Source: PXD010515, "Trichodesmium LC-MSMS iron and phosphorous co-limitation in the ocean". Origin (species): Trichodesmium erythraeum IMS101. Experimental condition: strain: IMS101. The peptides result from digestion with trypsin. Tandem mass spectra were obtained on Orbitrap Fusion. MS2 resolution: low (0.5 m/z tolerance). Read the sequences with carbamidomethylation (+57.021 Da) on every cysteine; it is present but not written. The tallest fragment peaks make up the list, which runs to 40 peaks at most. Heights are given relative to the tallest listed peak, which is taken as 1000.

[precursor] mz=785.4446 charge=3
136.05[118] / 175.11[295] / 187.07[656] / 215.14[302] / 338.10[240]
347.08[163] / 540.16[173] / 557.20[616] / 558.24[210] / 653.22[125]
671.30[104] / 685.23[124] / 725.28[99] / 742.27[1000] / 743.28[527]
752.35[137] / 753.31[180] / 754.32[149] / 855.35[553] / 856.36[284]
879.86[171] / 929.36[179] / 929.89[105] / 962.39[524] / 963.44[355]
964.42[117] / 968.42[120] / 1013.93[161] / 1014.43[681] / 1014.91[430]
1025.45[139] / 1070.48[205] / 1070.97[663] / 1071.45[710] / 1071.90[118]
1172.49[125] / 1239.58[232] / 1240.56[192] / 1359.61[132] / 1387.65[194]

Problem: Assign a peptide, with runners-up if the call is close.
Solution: TLLGIVRPTSGSGFLLGQPIGDR
Assignment confidence: 99%
Other contenders: -

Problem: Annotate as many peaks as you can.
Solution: 175.11 y1 | 347.08 y3 | 557.20 y5 | 685.23 y6 | 742.27 y7 | 855.35 y8 | 968.42 y9 | 1172.49 y11 | 879.86 y17 2+ | 929.36 y18 2+ | 1014.43 y20 2+ | 1070.97 y21 2+ | 215.14 b2 | 1239.58 b13 | 540.16 y5-NH3 | 725.28 y7-NH3 | 187.07 a2 | 753.31 b7 or y15 2+ | 558.24 y5 isotope | 743.28 y7 isotope | 856.36 y8 isotope | 1240.56 b13 isotope